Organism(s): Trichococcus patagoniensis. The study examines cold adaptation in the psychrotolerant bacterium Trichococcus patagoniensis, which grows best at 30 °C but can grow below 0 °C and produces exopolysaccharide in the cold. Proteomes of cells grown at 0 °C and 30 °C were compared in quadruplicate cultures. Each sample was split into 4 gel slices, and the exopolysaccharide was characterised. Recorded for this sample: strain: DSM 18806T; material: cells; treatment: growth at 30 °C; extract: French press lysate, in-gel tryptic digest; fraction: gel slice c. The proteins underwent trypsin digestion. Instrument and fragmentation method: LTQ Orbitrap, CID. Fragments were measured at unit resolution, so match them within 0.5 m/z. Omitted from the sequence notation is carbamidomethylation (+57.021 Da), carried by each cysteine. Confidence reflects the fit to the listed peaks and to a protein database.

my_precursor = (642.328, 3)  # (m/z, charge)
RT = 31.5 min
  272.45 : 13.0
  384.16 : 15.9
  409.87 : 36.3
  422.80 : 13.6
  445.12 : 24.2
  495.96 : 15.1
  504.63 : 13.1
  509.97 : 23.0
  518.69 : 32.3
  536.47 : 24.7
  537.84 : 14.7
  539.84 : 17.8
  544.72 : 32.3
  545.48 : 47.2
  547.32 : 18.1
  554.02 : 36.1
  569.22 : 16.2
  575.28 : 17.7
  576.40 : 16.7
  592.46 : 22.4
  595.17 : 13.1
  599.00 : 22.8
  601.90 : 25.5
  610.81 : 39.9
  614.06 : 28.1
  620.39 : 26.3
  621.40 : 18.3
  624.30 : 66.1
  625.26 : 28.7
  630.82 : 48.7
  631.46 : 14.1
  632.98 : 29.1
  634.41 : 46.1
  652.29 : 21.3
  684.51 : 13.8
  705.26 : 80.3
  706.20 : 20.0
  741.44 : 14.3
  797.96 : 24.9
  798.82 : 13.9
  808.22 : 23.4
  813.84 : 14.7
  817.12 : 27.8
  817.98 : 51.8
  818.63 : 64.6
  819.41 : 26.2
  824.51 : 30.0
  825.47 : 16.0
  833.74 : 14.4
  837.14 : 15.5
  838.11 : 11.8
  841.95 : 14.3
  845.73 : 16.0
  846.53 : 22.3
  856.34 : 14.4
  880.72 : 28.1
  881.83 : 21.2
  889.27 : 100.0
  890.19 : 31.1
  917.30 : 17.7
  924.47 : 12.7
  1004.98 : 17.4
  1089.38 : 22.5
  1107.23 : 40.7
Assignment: AYSYHVNNSALNM[Oxidation]LALK (very high)
Formula: C85H133N23O26S
Monoisotopic mass: 1923.9513 Da
Explained intensity: 32%
Protein match: Glycosyltransferase involved in cell wall biosynthesis (C8U37_10238, A0A2T5IQ25)
Species: Trichococcus patagoniensis
Neutral mass: 1923.962 Da
Stretches of unproven order: A1-Y2, S3-H5, V6-S9, N12-M13, A15-K17
Fragment assignments: 409.87 [y7++]; 445.12 [y8++]; 518.69 [b9++]; 554.02 [b10++]; 610.81 [b11++]; 652.29 [y12++]; 705.26 [y6]; 706.20 [y6 M+1]; 741.44 [b13++]; 797.96 [b14++]; 817.12 [b7-H2O]; 845.73 [y15++]; 889.27 [y8]; 890.19 [y8 M+1]; 1107.23 [b10]